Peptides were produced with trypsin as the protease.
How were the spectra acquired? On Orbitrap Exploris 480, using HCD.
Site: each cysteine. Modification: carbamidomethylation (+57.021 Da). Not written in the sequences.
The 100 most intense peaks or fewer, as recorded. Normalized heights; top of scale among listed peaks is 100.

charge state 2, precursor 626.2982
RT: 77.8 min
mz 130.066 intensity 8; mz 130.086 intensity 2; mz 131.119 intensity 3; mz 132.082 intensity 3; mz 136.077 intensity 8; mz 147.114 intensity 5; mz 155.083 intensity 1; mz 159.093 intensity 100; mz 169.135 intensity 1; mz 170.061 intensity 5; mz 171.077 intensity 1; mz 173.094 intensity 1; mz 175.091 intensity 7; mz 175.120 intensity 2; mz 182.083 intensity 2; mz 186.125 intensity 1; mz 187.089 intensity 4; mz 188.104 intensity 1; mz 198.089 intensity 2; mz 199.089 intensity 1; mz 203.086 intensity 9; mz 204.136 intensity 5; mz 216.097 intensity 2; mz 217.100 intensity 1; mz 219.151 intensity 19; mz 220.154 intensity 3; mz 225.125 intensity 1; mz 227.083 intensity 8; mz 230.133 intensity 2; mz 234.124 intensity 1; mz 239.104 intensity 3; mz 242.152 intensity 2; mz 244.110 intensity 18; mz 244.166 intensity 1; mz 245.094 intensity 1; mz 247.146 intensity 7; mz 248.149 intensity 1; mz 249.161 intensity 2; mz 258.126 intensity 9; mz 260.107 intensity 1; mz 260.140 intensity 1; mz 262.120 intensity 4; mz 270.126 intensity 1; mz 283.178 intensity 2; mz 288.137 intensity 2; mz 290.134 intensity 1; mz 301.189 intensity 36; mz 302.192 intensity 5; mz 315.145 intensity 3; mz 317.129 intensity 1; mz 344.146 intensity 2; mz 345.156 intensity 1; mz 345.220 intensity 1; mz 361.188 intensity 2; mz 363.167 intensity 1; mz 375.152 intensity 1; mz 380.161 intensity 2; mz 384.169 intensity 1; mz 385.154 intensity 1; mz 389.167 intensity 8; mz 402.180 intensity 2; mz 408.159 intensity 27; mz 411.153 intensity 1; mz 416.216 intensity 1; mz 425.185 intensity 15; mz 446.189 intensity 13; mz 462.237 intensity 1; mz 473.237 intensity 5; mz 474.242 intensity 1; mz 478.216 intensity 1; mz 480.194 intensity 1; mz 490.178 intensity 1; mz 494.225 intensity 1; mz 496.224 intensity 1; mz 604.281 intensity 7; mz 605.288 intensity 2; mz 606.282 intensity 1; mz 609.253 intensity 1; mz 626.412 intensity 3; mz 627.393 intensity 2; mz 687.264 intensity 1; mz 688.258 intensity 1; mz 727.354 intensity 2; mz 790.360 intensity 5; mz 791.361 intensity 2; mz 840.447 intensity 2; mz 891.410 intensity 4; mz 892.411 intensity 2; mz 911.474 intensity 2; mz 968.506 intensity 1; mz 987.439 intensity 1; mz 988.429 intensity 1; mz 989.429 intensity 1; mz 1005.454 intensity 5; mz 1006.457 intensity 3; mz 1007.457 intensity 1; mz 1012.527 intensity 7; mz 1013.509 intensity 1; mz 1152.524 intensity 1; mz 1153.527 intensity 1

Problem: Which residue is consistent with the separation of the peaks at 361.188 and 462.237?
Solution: The gap equals 101.049 and corresponds to threonine (T), which has a residue mass of 101.048.

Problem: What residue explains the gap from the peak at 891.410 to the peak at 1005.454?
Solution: The separation is 114.044, consistent with asparagine (N) at residue mass 114.043.

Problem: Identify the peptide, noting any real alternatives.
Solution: VFNTWMGDPGK
Conf.: very high, 99%
Close rivals: none

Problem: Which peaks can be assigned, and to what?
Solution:
147.114: y1
204.136: y2
301.189: y3
416.216: y4
473.237: y5
604.281: y6
790.360: y7
891.410: y8
1005.454: y9
1152.524: y10
247.146: b2
361.188: b3
462.237: b4
130.086: y1-NH3
186.125: y2-H2O
283.178: y3-H2O
987.439: y9-H2O
988.429: y9-NH3
494.225: y9-H2O^2+
219.151: a2
155.083: internal PG
188.104: internal NT-CO
198.089: internal NT-H2O
216.097: internal NT
234.124: internal FN-CO
260.140: internal TW-CO
262.120: internal FN
270.126: internal TW-H2O
288.137: internal TW
345.156: internal FNT-H2O
363.167: internal FNT
375.152: internal WMG
384.169: internal NTW-H2O
402.180: internal NTW
490.178: internal WMGD
159.093: immonium W
217.100: internal NT iso1
220.154: a2 iso1
248.149: b2 iso1
302.192: y3 iso1
474.242: y5 iso1
605.288: y6 iso1
791.361: y7 iso1
892.411: y8 iso1
989.429: y9-NH3 iso1
1006.457: y9 iso1
1007.457: y9 iso2
1153.527: y10 iso1